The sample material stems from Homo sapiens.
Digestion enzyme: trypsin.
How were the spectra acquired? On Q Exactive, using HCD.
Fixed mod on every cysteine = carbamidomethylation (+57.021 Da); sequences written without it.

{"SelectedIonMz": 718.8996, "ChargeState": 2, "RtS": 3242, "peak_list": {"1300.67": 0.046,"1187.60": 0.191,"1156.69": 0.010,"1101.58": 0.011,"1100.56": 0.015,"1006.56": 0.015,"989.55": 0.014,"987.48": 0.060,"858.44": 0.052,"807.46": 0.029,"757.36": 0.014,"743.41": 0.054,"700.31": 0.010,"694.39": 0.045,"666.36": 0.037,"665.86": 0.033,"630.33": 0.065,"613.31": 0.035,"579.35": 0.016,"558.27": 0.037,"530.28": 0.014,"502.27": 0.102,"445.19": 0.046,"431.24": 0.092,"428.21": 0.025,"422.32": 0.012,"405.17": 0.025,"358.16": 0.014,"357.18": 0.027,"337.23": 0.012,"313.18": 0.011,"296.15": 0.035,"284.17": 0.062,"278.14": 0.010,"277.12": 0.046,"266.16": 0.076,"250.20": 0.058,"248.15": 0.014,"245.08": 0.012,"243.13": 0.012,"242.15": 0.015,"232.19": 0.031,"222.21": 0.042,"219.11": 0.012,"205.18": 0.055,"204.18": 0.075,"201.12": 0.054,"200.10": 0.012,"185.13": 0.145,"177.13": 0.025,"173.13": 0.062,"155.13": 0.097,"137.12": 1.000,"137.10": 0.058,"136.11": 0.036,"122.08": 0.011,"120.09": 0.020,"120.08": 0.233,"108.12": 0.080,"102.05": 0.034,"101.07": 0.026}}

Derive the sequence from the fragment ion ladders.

With m/z 718.8996 and charge 2+, the precursor has a neutral mass of 1435.785 Da.

y series, C-terminal end first, starting from the mass of water plus a proton (19.018):
y1 155.13: +136.11 = K(+8.01)
y2 284.17: +129.04 = E
y3 431.24: +147.07 = F
y4 502.27: +71.03 = A
y5 630.33: +128.06 = Q
y6 743.41: +113.08 = L/I
y7 858.44: +115.03 = D
y8 987.48: +129.04 = E
y9 1100.56: +113.08 = L/I
y10 1187.60: +87.04 = S
y11 1300.67: +113.07 = L/I
From the last y ion to the whole peptide (MH+): 136.12 = K(+8.01)

b series | from N-terminus | start H+ (1.007):
b? 250.20: +249.19 = an open gap
b? 337.23: +87.03 = S
b? 579.35: +242.12 = a gap consistent with E + L/I, or K + N, or N + Q
b? 694.39: +115.04 = D
b? 807.46: +113.07 = L/I
b? 1006.56: +199.10 = a gap consistent with A + Q
Subtract the last b ion from the whole peptide (MH+, less water): 412.22 = an open gap

The spectrum is assigned to K[Label:13C(6)15N(2)]ISLEDIQAFEK[Label:13C(6)15N(2)], calculated mass 1435.789 Da. Note that the steps do not separate L from I.

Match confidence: high, 99%
Ion assignments: imm(Q) (101.07) | imm(E) (102.05) | imm(F) (120.08) | y1-H2O (137.12) | y1 (155.13) | a2 (222.21) | b2-H2O (232.19) | b2 (250.20) | y2-H2O (266.16) | y2 (284.17) | internal IQA (313.18) | b3 (337.23) | internal DIQ (357.18) | internal LED (358.16) | internal DIQA (428.21) | y3 (431.24) | internal SLED (445.19) | y4 (502.27) | b5 (579.35) | y5-NH3 (613.31) | y5 (630.33) | b6 (694.39) | y6 (743.41) | b7 (807.46) | y7 (858.44) | y8 (987.48) | b9-NH3 (989.55) | b9 (1006.56) | y9 (1100.56) | y10 (1187.60) | y11 (1300.67)